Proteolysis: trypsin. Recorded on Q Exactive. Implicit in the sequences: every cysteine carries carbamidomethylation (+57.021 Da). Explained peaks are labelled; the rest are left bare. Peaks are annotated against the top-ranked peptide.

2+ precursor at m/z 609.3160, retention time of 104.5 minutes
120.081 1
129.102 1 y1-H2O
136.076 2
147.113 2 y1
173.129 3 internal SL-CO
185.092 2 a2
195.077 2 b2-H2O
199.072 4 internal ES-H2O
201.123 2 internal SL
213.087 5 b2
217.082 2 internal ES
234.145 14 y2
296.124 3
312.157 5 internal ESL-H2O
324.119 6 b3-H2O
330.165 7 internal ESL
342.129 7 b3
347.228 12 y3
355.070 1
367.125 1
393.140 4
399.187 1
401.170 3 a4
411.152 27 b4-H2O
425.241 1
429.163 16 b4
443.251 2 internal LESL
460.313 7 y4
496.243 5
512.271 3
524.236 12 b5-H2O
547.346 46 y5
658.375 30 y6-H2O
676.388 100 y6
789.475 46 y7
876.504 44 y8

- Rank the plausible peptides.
  (pyro)-QTESLESLLSK (confidence 99%)

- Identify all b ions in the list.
  b2, b3 and b4.

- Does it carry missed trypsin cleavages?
  The peptide contains none.